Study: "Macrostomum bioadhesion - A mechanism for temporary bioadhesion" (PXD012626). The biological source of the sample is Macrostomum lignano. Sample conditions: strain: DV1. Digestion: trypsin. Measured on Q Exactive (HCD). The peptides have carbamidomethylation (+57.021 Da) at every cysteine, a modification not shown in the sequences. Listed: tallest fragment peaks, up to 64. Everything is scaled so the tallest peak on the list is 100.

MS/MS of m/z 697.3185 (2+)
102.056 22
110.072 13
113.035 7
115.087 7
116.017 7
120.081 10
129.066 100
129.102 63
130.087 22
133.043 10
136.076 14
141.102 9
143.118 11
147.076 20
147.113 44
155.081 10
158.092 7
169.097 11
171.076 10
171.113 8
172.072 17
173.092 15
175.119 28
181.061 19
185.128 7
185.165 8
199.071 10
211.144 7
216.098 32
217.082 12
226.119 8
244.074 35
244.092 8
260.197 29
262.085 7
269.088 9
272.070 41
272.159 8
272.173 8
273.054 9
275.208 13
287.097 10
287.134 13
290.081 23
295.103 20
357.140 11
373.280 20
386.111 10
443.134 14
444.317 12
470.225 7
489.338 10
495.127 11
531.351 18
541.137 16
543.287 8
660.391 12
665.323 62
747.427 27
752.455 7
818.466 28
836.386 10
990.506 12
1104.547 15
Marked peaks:
147.113  y1 +K
260.197  y2 +L
373.280  y3 +L
444.317  y4 +A
531.351  y5 +S
660.391  y6 +E
747.427  y7 +S
818.466  y8 +A
990.506  y10 +GD
1104.547  y11 +N
290.081  b2 +EC
129.102  y1-H2O
130.087  y1-NH3
272.070  b2-H2O
386.111  b3-H2O
443.134  b4-H2O
102.056  a1
262.085  a2
244.092  internal-GDA
272.159  internal-SAL
287.097  internal-NGD
133.043  Imm-C(cam)
Suggested sequence: ECNGDASESALLK (confidence 99%)
Theoretical neutral mass: 1392.6191 Da
Precursor mass error: +2.4 ppm
Explained intensity: 41%
Neutral mass: 1392.622 Da
Residues whose order the peaks leave open: E1-C2, G4-D5